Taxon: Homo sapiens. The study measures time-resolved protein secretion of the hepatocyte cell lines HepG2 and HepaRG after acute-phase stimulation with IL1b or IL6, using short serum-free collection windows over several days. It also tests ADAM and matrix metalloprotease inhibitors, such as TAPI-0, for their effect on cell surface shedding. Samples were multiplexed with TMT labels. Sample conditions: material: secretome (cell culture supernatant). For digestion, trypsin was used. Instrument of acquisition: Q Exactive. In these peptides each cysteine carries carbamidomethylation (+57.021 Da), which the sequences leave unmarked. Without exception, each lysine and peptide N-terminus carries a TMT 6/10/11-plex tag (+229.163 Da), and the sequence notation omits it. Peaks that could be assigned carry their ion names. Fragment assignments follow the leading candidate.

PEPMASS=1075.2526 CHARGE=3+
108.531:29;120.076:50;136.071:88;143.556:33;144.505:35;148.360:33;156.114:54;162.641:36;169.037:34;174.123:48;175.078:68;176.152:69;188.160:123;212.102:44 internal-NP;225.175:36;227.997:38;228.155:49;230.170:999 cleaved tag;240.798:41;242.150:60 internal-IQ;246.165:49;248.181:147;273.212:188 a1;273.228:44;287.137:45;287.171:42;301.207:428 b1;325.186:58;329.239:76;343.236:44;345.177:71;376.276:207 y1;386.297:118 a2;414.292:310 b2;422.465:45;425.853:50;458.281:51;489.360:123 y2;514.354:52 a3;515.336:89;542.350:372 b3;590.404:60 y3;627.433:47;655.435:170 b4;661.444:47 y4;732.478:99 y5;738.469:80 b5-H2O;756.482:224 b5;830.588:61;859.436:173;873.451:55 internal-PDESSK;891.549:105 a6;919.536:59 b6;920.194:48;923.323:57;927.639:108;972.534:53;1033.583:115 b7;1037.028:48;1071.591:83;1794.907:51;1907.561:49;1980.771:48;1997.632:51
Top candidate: AIQLTYNPDESSKPNM(+15.99)IDAATLK 0.99
Modifications: oxidation on M16 | Calculated monoisotopic mass: 3222.7415 Da | Explained intensity: 61% | Cleavages seen: 12 of 22 | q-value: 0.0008 | Protein: Fibrinogen gamma chain (FGG, P02679) | Position in protein: 89-111 | Measured neutral mass: 3222.736 Da | Residues whose order the peaks leave open: P8-D18